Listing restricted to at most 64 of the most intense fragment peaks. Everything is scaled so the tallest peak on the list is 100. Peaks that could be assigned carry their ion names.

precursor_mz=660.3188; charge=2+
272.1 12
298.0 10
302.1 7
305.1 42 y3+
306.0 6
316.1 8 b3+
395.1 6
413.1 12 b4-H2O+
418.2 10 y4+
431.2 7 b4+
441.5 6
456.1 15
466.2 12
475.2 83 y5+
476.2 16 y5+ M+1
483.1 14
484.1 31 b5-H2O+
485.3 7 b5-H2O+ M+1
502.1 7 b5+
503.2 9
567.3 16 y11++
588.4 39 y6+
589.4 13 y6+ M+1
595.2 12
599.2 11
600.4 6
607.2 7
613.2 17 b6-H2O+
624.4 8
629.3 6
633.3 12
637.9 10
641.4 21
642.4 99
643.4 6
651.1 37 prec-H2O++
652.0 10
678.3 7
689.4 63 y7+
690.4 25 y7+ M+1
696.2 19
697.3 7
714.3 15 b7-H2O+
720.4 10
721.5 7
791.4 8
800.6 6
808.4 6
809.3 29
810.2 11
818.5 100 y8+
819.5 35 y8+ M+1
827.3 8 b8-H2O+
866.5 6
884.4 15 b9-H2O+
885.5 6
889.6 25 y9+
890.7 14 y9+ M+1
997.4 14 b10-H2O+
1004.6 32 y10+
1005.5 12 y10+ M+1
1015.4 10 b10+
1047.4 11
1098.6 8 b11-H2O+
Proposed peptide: EGEN(deam)AETLGLTGK
Chance of being right: 99%
Modifications: deamidation on N4; Error: -1.7 ppm; Matched intensity: 62%; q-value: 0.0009; Taxon: Thermaerobacillus caldiproteolyticus; Precursor neutral mass: 1318.623 Da

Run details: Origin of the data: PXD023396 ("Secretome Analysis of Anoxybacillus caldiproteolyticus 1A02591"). The origin of the sample is Thermaerobacillus caldiproteolyticus. Secreted proteases of a thermophilic deep-sea hydrothermal vent bacterium were surveyed to understand its role in organic nitrogen degradation. The strain was grown in casein medium and the culture supernatant proteome was analysed in a single run. Culture supernatant after 12 h at 55°C in casein medium; proteins precipitated with TCA/acetone, denatured in guanidine-HCl, reduced, alkylated, trypsin digested, ZipTip C18 desalted; LC-MS/MS on LTQ Orbitrap Elite. The sample: strain: 1A02591; material: culture supernatant (secretome); medium: casein medium (0.3% casein, 0.2% yeast extract, artificial seawater, pH 7.5); time: 12 h growth at 55°C; extract: TCA/acetone precipitated proteins, trypsin digest; genome: JAEILW000000000. The proteins underwent trypsin digestion. Precursors were fragmented using CID; instrument: LTQ Orbitrap Elite. Low-resolution MS/MS; allow 0.5 m/z on fragment masses.